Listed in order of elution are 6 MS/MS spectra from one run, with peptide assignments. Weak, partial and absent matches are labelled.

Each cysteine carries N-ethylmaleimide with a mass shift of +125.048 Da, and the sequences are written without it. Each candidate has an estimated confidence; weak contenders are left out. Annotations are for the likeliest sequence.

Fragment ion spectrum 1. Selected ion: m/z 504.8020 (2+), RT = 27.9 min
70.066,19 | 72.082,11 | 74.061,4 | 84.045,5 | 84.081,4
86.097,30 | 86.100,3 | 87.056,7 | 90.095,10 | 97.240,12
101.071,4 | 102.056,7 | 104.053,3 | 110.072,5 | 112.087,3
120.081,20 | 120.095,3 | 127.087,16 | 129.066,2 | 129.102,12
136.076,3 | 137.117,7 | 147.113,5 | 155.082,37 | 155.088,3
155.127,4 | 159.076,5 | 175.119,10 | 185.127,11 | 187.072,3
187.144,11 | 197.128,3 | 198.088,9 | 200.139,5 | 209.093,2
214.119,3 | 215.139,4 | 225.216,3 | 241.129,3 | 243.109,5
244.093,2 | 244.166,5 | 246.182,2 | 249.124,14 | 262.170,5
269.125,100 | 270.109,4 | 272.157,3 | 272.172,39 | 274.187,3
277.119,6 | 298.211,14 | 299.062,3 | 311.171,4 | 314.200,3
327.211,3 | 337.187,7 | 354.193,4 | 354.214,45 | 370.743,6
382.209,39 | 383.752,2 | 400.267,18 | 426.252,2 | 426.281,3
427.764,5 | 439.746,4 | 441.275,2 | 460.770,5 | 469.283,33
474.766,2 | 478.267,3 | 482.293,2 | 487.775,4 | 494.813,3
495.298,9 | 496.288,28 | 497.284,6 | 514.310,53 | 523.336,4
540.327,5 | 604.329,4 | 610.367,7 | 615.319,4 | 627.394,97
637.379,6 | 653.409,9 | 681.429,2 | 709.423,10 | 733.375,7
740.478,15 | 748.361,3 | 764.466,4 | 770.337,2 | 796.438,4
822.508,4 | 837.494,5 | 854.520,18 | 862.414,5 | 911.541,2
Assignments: {"b3": 269.125, "y5": 627.394, "y4": 514.310, "a4": 354.214, "b4": 382.209, "y2": 272.172, "b2": 155.082, "imm(L/I)": 86.097, "prec-NH3(2+)": 496.288, "imm(P)": 70.066, "y3": 400.267, "y7": 854.520, "a2": 127.087, "y6": 740.478, "y1": 175.119, "b5": 495.298, "imm(N)": 87.056, "y5-NH3": 610.367, "y6(2+)": 370.743, "y4-NH3": 497.284, "y7-NH3": 837.494, "y7(2+)": 427.764, "imm(K-NH3)": 84.081, "a3": 241.129, "b5-NH3": 478.267, "y5(2+)": 314.200, "imm(R-NH3)": 112.087, "y8": 911.541}
Best match: (+26.02)-AGNILNKPR
Confidence: very likely
PTMs: an acetaldehyde adduct on the N-terminus
Mass error: +1.8 ppm
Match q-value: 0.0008
From protein: Coronin (coro, A0A0B4KEJ7)
Residues: 415-423
Order not fixed by the main ion series: none

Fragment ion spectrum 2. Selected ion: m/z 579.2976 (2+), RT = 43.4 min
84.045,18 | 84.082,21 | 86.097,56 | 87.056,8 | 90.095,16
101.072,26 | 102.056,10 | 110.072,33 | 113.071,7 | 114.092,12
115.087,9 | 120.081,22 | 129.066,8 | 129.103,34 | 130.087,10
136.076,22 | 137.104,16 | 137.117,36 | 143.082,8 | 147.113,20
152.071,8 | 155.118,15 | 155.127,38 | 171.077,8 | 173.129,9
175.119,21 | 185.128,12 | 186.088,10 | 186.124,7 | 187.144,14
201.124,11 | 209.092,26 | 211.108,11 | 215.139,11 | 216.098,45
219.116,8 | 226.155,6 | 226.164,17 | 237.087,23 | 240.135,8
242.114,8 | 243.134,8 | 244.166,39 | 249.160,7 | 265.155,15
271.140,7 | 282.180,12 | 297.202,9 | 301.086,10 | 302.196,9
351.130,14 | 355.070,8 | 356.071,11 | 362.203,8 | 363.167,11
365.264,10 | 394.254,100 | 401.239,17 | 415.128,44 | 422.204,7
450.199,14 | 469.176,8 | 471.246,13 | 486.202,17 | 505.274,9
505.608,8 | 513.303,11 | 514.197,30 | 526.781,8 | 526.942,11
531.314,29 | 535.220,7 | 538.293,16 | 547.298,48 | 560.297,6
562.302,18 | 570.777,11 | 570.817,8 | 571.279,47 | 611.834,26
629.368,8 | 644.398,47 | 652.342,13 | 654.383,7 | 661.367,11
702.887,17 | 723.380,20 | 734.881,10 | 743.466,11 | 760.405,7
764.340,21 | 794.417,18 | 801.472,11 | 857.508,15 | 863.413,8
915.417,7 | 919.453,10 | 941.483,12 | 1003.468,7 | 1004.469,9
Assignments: {"b2": 216.098, "imm(F)": 120.081, "imm(K-NH3)": 84.082, "y1": 175.119, "y6": 723.380, "y7": 794.417, "y8(2+)": 471.246, "y5": 652.342, "y8": 941.483, "b3": 363.167, "y4": 505.274, "imm(N)": 87.056}
Best match: TNFAAFSKDR picked at isotope +1
Confidence: likely

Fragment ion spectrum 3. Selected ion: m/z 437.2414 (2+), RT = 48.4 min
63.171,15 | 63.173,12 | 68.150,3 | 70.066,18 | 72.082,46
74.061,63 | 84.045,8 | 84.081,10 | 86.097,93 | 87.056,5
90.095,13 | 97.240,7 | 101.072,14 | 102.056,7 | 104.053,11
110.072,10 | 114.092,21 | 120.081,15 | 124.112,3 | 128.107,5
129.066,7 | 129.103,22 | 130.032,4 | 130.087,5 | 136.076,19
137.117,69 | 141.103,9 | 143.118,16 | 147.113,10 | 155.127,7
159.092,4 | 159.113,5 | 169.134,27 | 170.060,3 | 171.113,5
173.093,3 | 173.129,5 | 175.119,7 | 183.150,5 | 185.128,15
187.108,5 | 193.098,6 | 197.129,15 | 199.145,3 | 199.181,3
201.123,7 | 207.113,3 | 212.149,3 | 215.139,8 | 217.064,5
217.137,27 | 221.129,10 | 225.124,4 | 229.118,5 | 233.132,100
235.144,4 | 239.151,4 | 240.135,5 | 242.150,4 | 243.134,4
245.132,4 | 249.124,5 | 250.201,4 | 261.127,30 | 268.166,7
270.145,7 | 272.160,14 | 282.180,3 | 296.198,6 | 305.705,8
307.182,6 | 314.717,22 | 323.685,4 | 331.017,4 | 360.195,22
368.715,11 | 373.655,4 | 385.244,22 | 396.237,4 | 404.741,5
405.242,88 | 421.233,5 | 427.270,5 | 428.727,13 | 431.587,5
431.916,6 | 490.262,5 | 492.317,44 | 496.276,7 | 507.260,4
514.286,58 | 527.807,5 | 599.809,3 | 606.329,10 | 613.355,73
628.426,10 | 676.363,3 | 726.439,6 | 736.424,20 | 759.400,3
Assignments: {"a2": 233.132, "imm(L/I)": 86.097, "prec-CH4SO(2+)": 405.242, "y5": 613.355, "y4": 514.286, "imm(V)": 72.082, "b2": 261.127, "y3": 385.244, "b3": 360.195, "y1": 185.128, "b2-CH4SO": 197.129, "y2": 272.160, "prec-NH3(2+)": 428.727, "imm(M)": 104.053, "imm(E-H2O)": 84.045, "y4-H2O": 496.276, "imm(E)": 102.056, "y6": 726.439, "y5(2+)": 307.182, "b3-CH4SO": 296.198}
Best match: M(+15.99)LVELSR(+10.01)
Confidence: near certain
PTMs: oxidation on M1 and a heavy SILAC label on R7
Mass error: +2.0 ppm
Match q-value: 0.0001
From protein: T-complex protein 1 subunit delta (CCT4, Q9VK69)
Residues: 83-89
Order not fixed by the main ion series: none

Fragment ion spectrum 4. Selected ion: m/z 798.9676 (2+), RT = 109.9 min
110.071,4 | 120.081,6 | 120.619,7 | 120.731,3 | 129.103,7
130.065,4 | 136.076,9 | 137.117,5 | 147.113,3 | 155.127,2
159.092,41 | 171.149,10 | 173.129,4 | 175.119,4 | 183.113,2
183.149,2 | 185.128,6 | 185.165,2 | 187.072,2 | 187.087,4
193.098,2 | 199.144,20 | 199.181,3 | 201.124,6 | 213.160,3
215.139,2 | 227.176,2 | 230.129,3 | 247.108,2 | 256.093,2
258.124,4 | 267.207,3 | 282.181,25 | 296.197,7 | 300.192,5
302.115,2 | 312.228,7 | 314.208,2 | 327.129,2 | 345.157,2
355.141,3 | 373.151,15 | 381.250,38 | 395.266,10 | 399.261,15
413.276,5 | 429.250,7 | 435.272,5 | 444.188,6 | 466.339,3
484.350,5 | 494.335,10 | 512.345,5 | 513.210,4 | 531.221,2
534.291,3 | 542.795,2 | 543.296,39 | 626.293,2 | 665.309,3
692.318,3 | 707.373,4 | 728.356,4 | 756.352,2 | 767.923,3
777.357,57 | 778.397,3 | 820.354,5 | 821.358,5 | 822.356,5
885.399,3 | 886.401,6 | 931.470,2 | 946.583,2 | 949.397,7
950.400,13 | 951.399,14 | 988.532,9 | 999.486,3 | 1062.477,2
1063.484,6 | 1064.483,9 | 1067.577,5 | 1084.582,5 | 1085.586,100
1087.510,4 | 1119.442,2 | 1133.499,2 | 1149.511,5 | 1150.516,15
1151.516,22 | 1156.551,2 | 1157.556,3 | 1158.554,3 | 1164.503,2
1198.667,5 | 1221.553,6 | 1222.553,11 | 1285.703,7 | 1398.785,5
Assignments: {"y10": 1085.586, "y10(2+)": 543.296, "b4-H2O": 381.250, "VLS-H2O internal": 282.181, "b2": 199.144, "b4": 399.261, "b5-H2O": 494.335, "a2": 171.149, "y9": 988.532, "y12": 1285.703, "b3": 312.228, "LSL-H2O internal": 296.197, "VLS internal": 300.192, "VLSL internal": 413.276, "y10-H2O": 1067.577, "b5": 512.345, "a5": 484.350, "y1-H2O": 137.117, "y11": 1198.667, "y13": 1398.785, "imm(H)": 110.071, "y10-H2O(2+)": 534.291, "y6": 665.309, "y7": 778.397, "y1": 155.127, "LSL internal": 314.208}
Best match: VVLSLPPIINGDHSK(+8.01)
Confidence: near certain
PTMs: a heavy SILAC label on K15
Mass error: +5.0 ppm
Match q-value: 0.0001
From protein: Phenylalanine--tRNA ligase beta subunit (beta-PheRS, Q9VCA5)
Residues: 229-243
Order not fixed by the main ion series: P7-I8, N10-S14

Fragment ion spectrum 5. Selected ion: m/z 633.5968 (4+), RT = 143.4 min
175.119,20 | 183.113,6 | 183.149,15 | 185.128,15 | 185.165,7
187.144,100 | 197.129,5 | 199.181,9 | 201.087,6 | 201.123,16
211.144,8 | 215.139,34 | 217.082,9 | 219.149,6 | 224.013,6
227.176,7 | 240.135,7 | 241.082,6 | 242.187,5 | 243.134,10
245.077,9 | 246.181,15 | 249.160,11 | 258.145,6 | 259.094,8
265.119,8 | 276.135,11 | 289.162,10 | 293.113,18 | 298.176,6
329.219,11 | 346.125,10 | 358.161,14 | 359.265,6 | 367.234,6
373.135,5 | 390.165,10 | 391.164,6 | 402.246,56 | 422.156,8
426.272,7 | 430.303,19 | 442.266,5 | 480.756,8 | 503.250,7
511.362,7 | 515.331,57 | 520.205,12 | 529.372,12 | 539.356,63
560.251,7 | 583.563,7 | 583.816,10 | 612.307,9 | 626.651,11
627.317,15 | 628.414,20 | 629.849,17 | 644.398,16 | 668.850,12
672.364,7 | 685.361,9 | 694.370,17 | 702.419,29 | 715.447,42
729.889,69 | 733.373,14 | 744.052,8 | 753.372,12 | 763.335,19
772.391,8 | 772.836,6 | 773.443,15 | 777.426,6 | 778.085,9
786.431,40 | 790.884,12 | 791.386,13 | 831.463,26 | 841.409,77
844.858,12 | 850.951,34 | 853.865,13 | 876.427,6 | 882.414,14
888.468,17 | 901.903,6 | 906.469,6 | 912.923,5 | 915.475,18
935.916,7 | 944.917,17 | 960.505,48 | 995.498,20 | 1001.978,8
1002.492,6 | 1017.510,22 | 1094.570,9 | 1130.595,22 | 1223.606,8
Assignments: {"y13(2+)": 729.889, "b5": 539.356, "b8": 960.505, "y14(2+)": 786.431, "y15(2+)": 850.951, "b6": 702.419, "b7": 831.463, "y10": 1130.595, "y9": 1017.510, "y4": 430.303, "y16(2+)": 915.475, "y12(2+)": 694.370, "y11(2+)": 629.849, "y8": 888.468, "y6": 644.398, "y2": 246.181, "y7": 773.443, "LQ(+0.98)D internal": 358.161, "y5": 529.372, "b3": 329.219, "y12-H2O(2+)": 685.361, "YEE internal": 422.156, "b8(2+)": 480.756, "a5": 511.362, "b4": 426.272, "PIYE internal": 503.250, "y16-H2O(2+)": 906.469, "y14-H2O(2+)": 777.426, "y3": 359.265, "LSP internal": 298.176, "LAEK internal": 442.266, "b2": 242.187}
Best match: KLSPIYEELAEKLQ(+0.98)DEDVAIVK
Confidence: near certain
PTMs: deamidation on Q14
Mass error: +6.4 ppm
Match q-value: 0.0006
From protein: Protein disulfide-isomerase (ERp60, Q3YMU0)
Residues: 399-420
Order not fixed by the main ion series: K1-L2, V21-K22

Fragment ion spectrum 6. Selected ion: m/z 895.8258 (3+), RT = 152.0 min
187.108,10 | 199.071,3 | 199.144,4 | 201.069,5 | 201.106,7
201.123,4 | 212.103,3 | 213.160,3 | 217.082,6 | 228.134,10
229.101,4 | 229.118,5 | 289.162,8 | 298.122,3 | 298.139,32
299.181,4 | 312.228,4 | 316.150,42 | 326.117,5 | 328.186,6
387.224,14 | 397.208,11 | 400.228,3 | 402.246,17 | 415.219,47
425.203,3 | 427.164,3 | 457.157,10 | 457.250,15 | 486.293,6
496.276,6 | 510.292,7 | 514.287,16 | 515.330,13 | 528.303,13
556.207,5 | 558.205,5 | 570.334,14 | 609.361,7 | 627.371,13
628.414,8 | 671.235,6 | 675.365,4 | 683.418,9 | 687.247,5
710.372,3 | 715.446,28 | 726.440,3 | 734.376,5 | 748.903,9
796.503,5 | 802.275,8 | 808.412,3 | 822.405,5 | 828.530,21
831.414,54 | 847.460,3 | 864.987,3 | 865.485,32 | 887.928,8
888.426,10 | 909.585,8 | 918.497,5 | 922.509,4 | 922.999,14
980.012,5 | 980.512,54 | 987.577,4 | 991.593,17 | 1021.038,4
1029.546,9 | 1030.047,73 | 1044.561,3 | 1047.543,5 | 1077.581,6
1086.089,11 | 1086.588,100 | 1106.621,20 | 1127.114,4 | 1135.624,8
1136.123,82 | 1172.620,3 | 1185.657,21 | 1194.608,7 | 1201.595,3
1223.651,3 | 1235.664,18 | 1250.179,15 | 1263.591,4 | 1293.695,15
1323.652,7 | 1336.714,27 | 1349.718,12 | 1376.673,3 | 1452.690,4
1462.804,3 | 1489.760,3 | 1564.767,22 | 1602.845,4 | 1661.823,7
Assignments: {"y19(2+)": 1086.588, "y20(2+)": 1136.123, "y18(2+)": 1030.047, "y17(2+)": 980.512, "b4": 415.219, "b3": 316.150, "y15(2+)": 865.485, "b3-H2O": 298.139, "y21(2+)": 1185.657, "b5": 514.287, "y23(2+)": 1293.695, "y5": 457.250, "y22(2+)": 1250.179, "y16(2+)": 922.999, "a4": 387.224, "y6": 570.334, "b6": 627.371, "y12": 1349.718, "b4-H2O": 397.208, "b2": 187.108, "y7": 683.418, "y9": 909.585, "b6-H2O": 609.361, "y19-H2O(2+)": 1077.581, "SE internal": 217.082, "EVV internal": 328.186, "a5": 486.293, "b5-H2O": 496.276, "PC internal": 326.117, "EV internal": 229.118, "y8": 796.503, "y12(2+)": 675.365, "y3": 299.181, "y18-H2O(2+)": 1021.038, "EV-CO internal": 201.123, "y20-H2O(2+)": 1127.114, "VV internal": 199.144, "VVL internal": 312.228, "b7": 726.440, "y4": 400.228, "SE-H2O internal": 199.071, "VL internal": 213.160, "PC-CO internal": 298.122, "y13": 1462.804, "b11": 1223.651}
Best match: VSEVVLVDDTR(+10.01)LPCDLLILGTGSK(+8.01)
Confidence: near certain
PTMs: a heavy SILAC label on R11 and a heavy SILAC label on K24
Mass error: +4.8 ppm
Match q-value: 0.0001
Order not fixed by the main ion series: T10-R11, P13-D15, G22-K24

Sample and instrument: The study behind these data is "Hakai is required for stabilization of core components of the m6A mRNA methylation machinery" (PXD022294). Sample origin: Drosophila melanogaster. Recorded for this sample: strain: S2R+; material: cells; silac mix: Hakai knockdown (heavy) vs lacZ control knockdown (light), forward. The digest was prepared with trypsin. Setup: Q Exactive Plus, HCD.